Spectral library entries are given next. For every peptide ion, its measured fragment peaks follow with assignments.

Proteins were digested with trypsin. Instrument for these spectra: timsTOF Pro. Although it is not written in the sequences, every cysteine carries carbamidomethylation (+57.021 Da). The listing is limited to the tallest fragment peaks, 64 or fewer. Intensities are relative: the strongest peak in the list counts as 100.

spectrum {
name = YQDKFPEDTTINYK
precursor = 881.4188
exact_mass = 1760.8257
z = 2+
| m/z | height | ion |
| ---: | ---: | ---: |
| 292.130 | 1 | b2 |
| 310.173 | 1 | y2 |
| 407.154 | 2 | b3 |
| 424.214 | 2 | y3 |
| 535.250 | 2 | b4 |
| 553.260 | 1 |  |
| 604.267 | 2 | b10-H2O²⁺ |
| 637.299 | 3 |  |
| 639.354 | 1 |  |
| 654.319 | 4 | a5 |
| 664.302 | 4 | b5-H2O |
| 671.265 | 2 |  |
| 682.317 | 16 | b5 |
| 684.603 | 1 |  |
| 718.345 | 1 |  |
| 726.829 | 1 | b12²⁺ |
| 735.860 | 2 | y12²⁺ |
| 736.357 | 3 | y12²⁺ isotope |
| 740.394 | 2 |  |
| 766.240 | 1 |  |
| 766.316 | 4 |  |
| 771.348 | 2 |  |
| 774.333 | 3 |  |
| 775.851 | 1 |  |
| 808.406 | 1 |  |
| 811.771 | 1 |  |
| 863.378 | 3 |  |
| 872.414 | 3 | prec-H2O²⁺ |
| 872.860 | 1 |  |
| 874.362 | 2 |  |
| 883.384 | 2 |  |
| 1080.521 | 16 | y9 |
| 1142.242 | 1 |  |
| 1190.528 | 2 |  |
| 1227.574 | 8 |  |
| 1227.588 | 2 | y10 |
| 1284.583 | 1 |  |
| 1598.767 | 4 | y13 |
| 1761.829 | 100 | prec |
| 1764.711 | 4 |  |
}
Probability correct: 99%

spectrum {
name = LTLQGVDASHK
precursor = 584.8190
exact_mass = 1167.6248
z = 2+
| m/z | height | ion |
| ---: | ---: | ---: |
| 232.162 | 3 |  |
| 249.137 | 3 |  |
| 263.153 | 3 |  |
| 272.121 | 3 | int(GVD) |
| 284.169 | 16 | y2 |
| 290.145 | 4 |  |
| 290.153 | 3 |  |
| 296.135 | 3 | int(ASH) |
| 299.178 | 3 |  |
| 310.210 | 3 | b3-H2O |
| 311.207 | 3 |  |
| 343.192 | 7 |  |
| 345.176 | 4 |  |
| 371.201 | 6 | y3 |
| 373.207 | 3 |  |
| 382.178 | 6 |  |
| 387.179 | 4 |  |
| 394.686 | 3 |  |
| 400.181 | 6 | int(QGVD) |
| 403.701 | 4 |  |
| 410.164 | 13 |  |
| 410.271 | 3 |  |
| 442.240 | 30 | y4 |
| 460.240 | 4 |  |
| 466.304 | 5 |  |
| 469.742 | 3 |  |
| 482.237 | 3 |  |
| 510.237 | 3 |  |
| 515.248 | 3 |  |
| 519.269 | 4 | y10-H2O²⁺ |
| 519.774 | 4 | y10-H2O²⁺ isotope |
| 521.246 | 4 |  |
| 523.210 | 3 |  |
| 539.258 | 16 | y5-H2O |
| 549.241 | 7 |  |
| 551.241 | 3 |  |
| 551.286 | 3 |  |
| 557.266 | 38 | y5 |
| 567.249 | 7 |  |
| 625.322 | 3 |  |
| 626.309 | 5 |  |
| 656.333 | 21 | y6 |
| 659.300 | 4 |  |
| 660.264 | 3 |  |
| 667.313 | 3 |  |
| 671.329 | 5 |  |
| 678.303 | 5 |  |
| 695.320 | 14 |  |
| 695.348 | 10 | y7-H2O |
| 696.298 | 9 |  |
| 699.363 | 3 |  |
| 713.354 | 100 | y7 |
| 725.378 | 3 |  |
| 780.409 | 8 |  |
| 805.377 | 18 |  |
| 823.388 | 67 |  |
| 826.397 | 16 |  |
| 841.412 | 31 | y8 |
| 851.407 | 5 |  |
| 919.472 | 4 |  |
| 937.490 | 3 |  |
| 954.497 | 40 | y9 |
| 1038.516 | 12 | y10-NH3 |
| 1055.538 | 13 | y10 |
}
Probability correct: 99%